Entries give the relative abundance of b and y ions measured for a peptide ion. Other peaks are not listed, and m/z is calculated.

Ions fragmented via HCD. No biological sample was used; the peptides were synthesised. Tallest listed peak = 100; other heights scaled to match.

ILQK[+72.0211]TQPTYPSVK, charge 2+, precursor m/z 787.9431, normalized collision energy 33
(147.1128 29) (y1)
(227.1754 37) (b2)
(333.2133 11) (y3)
(355.2340 14) (b3)
(430.2660 100) (y4)
(593.3293 24) (y5)
(791.4298 91) (y7)
(1020.5360 44) (y9)
(1220.6521 29) (y10)

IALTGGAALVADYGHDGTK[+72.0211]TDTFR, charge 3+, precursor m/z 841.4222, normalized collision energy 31
(175.1190 34) (y1)
(185.1284 100) (b2)
(298.2125 8) (b3)
(322.1874 1) (y2)
(399.2602 6) (b4)
(423.2350 13) (y3)
(456.2816 3) (b5)
(513.3031 3) (b6)
(538.2620 5) (y4)
(584.3402 2) (b7)
(625.2940 5) (y10^2)
(639.3097 4) (y5)
(653.8047 4) (y11^2)
(655.3774 3) (b8)
(735.3364 10) (y12^2)
(792.8499 4) (y13^2)
(828.3685 10) (y14^2)
(839.4258 4) (y6)
(877.9026 15) (y15^2)
(934.4447 10) (y16^2)
(940.4734 3) (y7)
(969.9633 17) (y17^2)
(997.4949 10) (y8)
(1005.4818 1) (y18^2)
(1033.9926 4) (y19^2)
(1050.5159 2) (b21^2)
(1053.5939 1) (b12)
(1062.5033 30) (y20^2)
(1112.5219 11) (y9)
(1113.0271 30) (y21^2)
(1169.5691 11) (y22^2)
(1205.0876 2) (y23^2)
(1216.6572 1) (b13)
(1249.5808 9) (y10)
(1306.6022 15) (y11)
(1469.6655 6) (y12)
(1584.6925 7) (y13)
(1655.7296 10) (y14)
(1754.7980 5) (y15)

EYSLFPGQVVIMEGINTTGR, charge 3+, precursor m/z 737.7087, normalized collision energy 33
(175.1190 45) (y1)
(232.1404 13) (y2)
(293.1132 10) (b2)
(333.1881 15) (y3)
(380.1452 6) (b3)
(434.2358 14) (y4)
(493.2293 4) (b4)
(548.2787 35) (y5)
(640.2977 9) (b5)
(661.3628 19) (y6)
(718.3842 96) (y7)
(786.4141 6) (y15^2)
(847.4268 69) (y8)
(916.4904 29) (y17^2)
(922.4305 13) (b8)
(978.4673 100) (y9)
(1021.4989 13) (b9)
(1091.5514 85) (y10)
(1120.5674 10) (b10)
(1190.6198 37) (y11)
(1289.6882 8) (y12)
(1571.8210 4) (y15)

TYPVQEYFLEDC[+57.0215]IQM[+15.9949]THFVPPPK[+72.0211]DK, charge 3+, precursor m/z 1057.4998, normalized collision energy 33
(147.1128 4) (y1)
(262.1397 3) (y2)
(265.1183 10) (b2)
(362.1711 4) (b3)
(462.2558 2) (y3)
(559.3086 14) (y4)
(589.2980 3) (b5)
(656.3614 30) (y5)
(753.4141 100) (y6)
(852.4825 6) (y7)
(999.5510 2) (y8)
(1136.6099 2) (y9)
(1237.6576 3) (y10)
(1355.1218 2) (b22^2)

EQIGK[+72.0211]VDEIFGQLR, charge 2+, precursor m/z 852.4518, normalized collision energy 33
(175.1190 100) (y1)
(258.1085 14) (b2)
(288.2030 12) (y2)
(473.2831 5) (y4)
(620.3515 8) (y5)
(733.4355 4) (y6)
(862.4781 7) (y7)
(977.5051 13) (y8)
(1076.5735 11) (y9)
(1333.7111 10) (y11)

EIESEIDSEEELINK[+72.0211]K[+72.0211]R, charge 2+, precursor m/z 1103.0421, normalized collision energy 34
(175.1190 53) (y1)
(243.1339 43) (b2)
(372.1765 18) (b3)
(375.2350 32) (y2)
(459.2086 13) (b4)
(575.3511 31) (y3)
(588.2512 15) (b5)
(689.3940 100) (y4)
(701.3352 7) (b6)
(802.4781 46) (y5)
(915.5622 40) (y6)
(1044.6047 31) (y7)
(1173.6473 38) (y8)
(1302.6899 23) (y9)
(1389.7220 62) (y10)
(1504.7489 83) (y11)
(1617.8330 38) (y12)
(1746.8756 10) (y13)
(1833.9076 6) (y14)

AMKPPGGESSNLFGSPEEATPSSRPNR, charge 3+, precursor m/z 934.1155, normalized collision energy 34
(175.1190 21) (y1)
(386.2146 10) (y3)
(407.2199 8) (y7^2)
(428.2326 11) (b4)
(557.7836 5) (y10^2)
(670.8313 6) (y12^2)
(742.8580 10) (y14^2)
(816.3923 11) (y15^2)
(929.9557 7) (y17^2)
(1016.9878 8) (y19^2)
(1110.0198 7) (y21^2)
(1130.0154 6) (b23^2)
(1138.5305 26) (y22^2)
(1187.0569 65) (y23^2)
(1235.5833 100) (y24^2)

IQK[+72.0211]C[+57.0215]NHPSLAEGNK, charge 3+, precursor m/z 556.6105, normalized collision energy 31
(147.1128 63) (y1)
(242.1499 76) (b2)
(261.1557 13) (y2)
(318.1772 61) (y3)
(358.6734 23) (b5^2)
(408.2165 45) (y8^2)
(442.2660 11) (b3)
(447.2198 6) (y4)
(475.7293 6) (b7^2)
(476.7460 22) (y9^2)
(518.2569 42) (y5)
(533.7675 20) (y10^2)
(602.2966 55) (b4)
(613.7828 23) (y11^2)
(631.3409 6) (y6)
(713.8408 22) (y12^2)
(716.3396 16) (b5)
(718.3730 19) (y7)
(815.4258 100) (y8)
(952.4847 14) (y9)
(1037.4833 18) (b8)
(1066.5276 8) (y10)

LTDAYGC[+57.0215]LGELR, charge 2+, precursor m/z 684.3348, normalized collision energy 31
(175.1190 71) (y1)
(215.1390 42) (b2)
(288.2030 22) (y2)
(330.1660 44) (b3)
(374.1945 1) (y6^2)
(401.2031 24) (b4)
(417.2456 2) (y3)
(474.2671 14) (y4)
(484.2369 7) (y8^2)
(519.7555 1) (y9^2)
(577.2690 4) (y10^2)
(587.3511 11) (y5)
(747.3818 59) (y6)
(781.3185 2) (b7)
(804.4033 100) (y7)
(967.4666 38) (y8)
(1038.5037 37) (y9)
(1080.4667 6) (b10)
(1153.5306 44) (y10)
(1254.5784 3) (y11)

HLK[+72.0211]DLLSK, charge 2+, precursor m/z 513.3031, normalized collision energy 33
(147.1128 43) (y1)
(251.1503 100) (b2)
(347.2289 70) (y3)
(451.2664 23) (b3)
(566.2933 27) (b4)
(575.3399 16) (y5)
(679.3774 18) (b5)
(775.4560 89) (y6)
(879.4935 12) (b7)

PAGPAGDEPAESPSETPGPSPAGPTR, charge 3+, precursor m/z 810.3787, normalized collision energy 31
(169.0972 5) (b2)
(175.1190 16) (y1)
(226.1186 6) (b3)
(276.1666 2) (y2)
(299.6690 13) (y6^2)
(323.1714 1) (b4)
(343.1850 5) (y7^2)
(373.2194 3) (y3)
(391.7114 10) (y8^2)
(394.2085 7) (b5)
(420.2221 4) (y9^2)
(430.2408 7) (y4)
(451.2299 5) (b6)
(468.7485 51) (y10^2)
(501.2780 2) (y5)
(519.2723 8) (y11^2)
(566.2569 10) (b7)
(598.3307 23) (y6)
(675.8361 5) (y14^2)
(685.3628 3) (y7)
(695.2995 21) (b8)
(719.3521 2) (y15^2)
(782.4155 18) (y8)
(792.3522 6) (b9)
(819.3919 4) (y17^2)
(839.4370 19) (y9)
(863.3893 8) (b10)
(867.9183 1) (y18^2)
(936.4897 100) (y10)
(992.4319 17) (b11)
(1037.5375 7) (y11)
(1079.4640 19) (b12)
(1166.5801 2) (y12)
(1176.5167 1) (b13)
(1253.6121 3) (y13)
(1263.5488 2) (b14)
(1350.6648 3) (y14)
(1392.5914 3) (b15)
(1437.6969 1) (y15)
(1493.6390 4) (b16)
(1637.7766 1) (y17)
(1647.7133 1) (b18)
(1831.7981 1) (b20)

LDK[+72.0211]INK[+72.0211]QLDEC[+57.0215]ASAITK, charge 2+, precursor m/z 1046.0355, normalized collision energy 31
(147.1128 36) (y1)
(229.1183 36) (b2)
(248.1605 38) (y2)
(361.2445 57) (y3)
(429.2344 100) (b3)
(432.2816 14) (y4)
(519.3137 11) (y5)
(542.3184 12) (b4)
(549.3137 3) (b8^2)
(590.3508 5) (y6)
(656.3614 8) (b5)
(830.3984 1) (b13^2)
(865.9169 5) (b14^2)
(879.4241 2) (y8)
(984.5360 2) (b7)
(1097.6201 3) (b8)
(1212.6471 1) (b9)
(1341.6897 2) (b10)
(1549.7527 2) (y13)
(1572.7574 1) (b12)
(1843.9106 1) (b15)